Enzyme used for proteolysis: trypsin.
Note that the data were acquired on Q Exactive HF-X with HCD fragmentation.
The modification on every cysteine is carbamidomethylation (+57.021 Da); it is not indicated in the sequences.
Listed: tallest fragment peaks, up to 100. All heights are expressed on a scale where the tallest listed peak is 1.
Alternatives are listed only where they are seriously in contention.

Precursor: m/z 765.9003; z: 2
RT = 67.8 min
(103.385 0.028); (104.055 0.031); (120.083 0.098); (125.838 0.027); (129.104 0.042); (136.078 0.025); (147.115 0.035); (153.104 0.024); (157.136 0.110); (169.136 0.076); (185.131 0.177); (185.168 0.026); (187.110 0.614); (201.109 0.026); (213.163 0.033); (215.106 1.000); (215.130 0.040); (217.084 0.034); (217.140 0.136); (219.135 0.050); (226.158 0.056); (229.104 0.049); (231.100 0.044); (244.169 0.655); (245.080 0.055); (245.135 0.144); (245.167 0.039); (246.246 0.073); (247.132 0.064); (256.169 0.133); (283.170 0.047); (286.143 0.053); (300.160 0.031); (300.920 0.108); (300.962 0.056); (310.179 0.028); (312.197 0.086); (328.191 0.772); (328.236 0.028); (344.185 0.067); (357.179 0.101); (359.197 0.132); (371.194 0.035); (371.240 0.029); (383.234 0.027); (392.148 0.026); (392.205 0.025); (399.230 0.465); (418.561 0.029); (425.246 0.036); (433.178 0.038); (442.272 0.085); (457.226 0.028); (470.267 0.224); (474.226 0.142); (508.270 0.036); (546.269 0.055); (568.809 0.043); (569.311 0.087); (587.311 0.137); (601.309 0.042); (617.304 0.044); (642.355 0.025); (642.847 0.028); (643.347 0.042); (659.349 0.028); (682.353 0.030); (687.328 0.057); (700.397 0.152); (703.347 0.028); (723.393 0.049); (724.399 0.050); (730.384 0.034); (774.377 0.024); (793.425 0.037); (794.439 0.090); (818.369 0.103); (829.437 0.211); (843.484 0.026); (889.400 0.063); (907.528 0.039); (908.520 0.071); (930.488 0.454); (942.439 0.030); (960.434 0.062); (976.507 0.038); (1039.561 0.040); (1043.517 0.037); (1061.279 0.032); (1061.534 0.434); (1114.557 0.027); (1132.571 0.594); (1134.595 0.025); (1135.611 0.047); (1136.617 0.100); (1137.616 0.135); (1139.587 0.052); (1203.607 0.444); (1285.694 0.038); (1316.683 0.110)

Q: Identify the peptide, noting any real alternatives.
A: DVLAAMTELLDDPK
P(correct): 99%

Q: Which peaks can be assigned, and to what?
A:
104.055  Imm-M
129.104  y1-H2O
147.115  y1
157.136  internal-LA-CO
185.131  internal-LA
185.168  internal-VL-CO
187.110  a2
213.163  internal-VL
215.106  b2
226.158  y2-H2O
231.100  internal-TE
244.169  y2
256.169  internal-LAA
310.179  b3-H2O
328.191  b3
344.185  internal-TEL
359.197  y3
399.230  b4
433.178  internal-AMTE
442.272  a5
470.267  b5
474.226  y4
587.311  y5
601.309  b6
700.397  y6
829.437  y7
930.488  y8
1039.561  b10-H2O
1043.517  y9-H2O
1061.534  y9
1114.557  y10-H2O
1132.571  y10
1203.607  y11
1316.683  y12

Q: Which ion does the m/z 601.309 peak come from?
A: The signal at m/z 601.309 corresponds to b6, namely the first 6 residues (DVLAAM), charge 1+.